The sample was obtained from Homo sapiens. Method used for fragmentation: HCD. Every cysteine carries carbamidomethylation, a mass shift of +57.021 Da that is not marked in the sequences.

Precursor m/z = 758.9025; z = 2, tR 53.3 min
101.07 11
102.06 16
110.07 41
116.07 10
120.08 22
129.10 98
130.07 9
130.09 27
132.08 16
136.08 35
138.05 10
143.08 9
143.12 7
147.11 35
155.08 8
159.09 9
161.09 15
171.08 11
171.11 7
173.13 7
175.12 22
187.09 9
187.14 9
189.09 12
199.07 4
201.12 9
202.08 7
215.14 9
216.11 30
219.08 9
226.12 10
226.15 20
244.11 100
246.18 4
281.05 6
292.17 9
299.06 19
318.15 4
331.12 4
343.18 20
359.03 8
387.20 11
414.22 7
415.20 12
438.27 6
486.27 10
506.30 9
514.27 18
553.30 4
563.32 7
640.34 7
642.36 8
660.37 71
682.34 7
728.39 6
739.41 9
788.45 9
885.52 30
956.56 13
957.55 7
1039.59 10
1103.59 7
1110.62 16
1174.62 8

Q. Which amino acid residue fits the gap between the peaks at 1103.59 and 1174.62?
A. The peaks are 71.03 apart, matching alanine (A) with residue mass 71.04.

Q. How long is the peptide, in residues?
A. 14 amino acid residues.

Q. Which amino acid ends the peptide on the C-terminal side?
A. K, lysine.

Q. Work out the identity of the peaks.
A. 147.11 -> y1 | 246.18 -> y2 | 506.30 -> y4 | 563.32 -> y5 | 660.37 -> y6 | 885.52 -> y8 | 956.56 -> y9 | 1103.59 -> y10 | 1174.62 -> y11 | 244.11 -> b2 | 343.18 -> b3 | 414.22 -> b4 | 129.10 -> y1-H2O | 130.09 -> y1-NH3 | 1039.59 -> y10-CH4SO | 216.11 -> a2 | 143.12 -> VA-CO internal | 155.08 -> PG internal | 171.11 -> VA internal | 219.08 -> AM(ox) internal | 226.15 -> PK internal | 318.15 -> VAM(ox) internal | 415.20 -> PGPY internal | 514.27 -> PGPYV internal | 640.34 -> PKPGPY internal | 136.08 -> imm(Y) | 159.09 -> imm(W)

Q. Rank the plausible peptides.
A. GWVAM(ox)APKPGPYVK 99%

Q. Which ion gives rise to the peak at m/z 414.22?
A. At m/z 414.22: b4, corresponding to the first 4 residues (GWVA), charge 1+.